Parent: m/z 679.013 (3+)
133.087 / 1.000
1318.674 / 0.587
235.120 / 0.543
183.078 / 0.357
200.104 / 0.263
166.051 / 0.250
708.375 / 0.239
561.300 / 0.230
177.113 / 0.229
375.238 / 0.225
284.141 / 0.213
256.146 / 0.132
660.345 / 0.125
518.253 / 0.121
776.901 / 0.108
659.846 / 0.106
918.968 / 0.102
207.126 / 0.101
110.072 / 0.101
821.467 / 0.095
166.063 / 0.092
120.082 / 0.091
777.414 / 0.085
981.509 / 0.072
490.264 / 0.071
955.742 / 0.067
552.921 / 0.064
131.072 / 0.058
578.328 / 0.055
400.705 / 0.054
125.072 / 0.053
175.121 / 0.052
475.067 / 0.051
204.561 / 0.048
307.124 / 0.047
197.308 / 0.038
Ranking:
1. AQPWPHPGQSQLFADLSR | 99%
PTMs: none
Molecular formula: C92H135N27O26
Intensity explained: 61%
Bonds covered: 9 of 17
Source protein: Amine oxidase [copper-containing] 2 (AOC2, O75106)
Protein positions: 44-61
Species: Homo sapiens
Precursor neutral mass: 2034.017 Da
Stretches of unproven order: A1-Q2, P3-W4, P5-H6, P7-Q11, L16-S17
Fragment annotation:
133.087 / 1.000 ?
1318.674 / 0.587 y12
235.120 / 0.543 internal PH
183.078 / 0.357 b2-NH3
200.104 / 0.263 b2
166.051 / 0.250 ?
708.375 / 0.239 y6
561.300 / 0.230 y5
177.113 / 0.229 ?
375.238 / 0.225 y3
284.141 / 0.213 internal PW
256.146 / 0.132 internal PW-CO
660.345 / 0.125 y12^2+ M+1
518.253 / 0.121 internal PWPH
776.901 / 0.108 y14^2+
659.846 / 0.106 y12^2+
918.968 / 0.102 ?
207.126 / 0.101 internal PH-CO
110.072 / 0.101 imm H
821.467 / 0.095 y7
166.063 / 0.092 ?
120.082 / 0.091 imm F
777.414 / 0.085 ?
981.509 / 0.072 ?
490.264 / 0.071 y4
955.742 / 0.067 ?
552.921 / 0.064 ?
131.072 / 0.058 ?
578.328 / 0.055 ?
400.705 / 0.054 ?
125.072 / 0.053 ?
175.121 / 0.052 y1
475.067 / 0.051 ?
204.561 / 0.048 ?
307.124 / 0.047 ?
197.308 / 0.038 ?

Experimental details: Sample species: Homo sapiens. Proteins were proteolysed with trypsin. Fragmentation technique: HCD.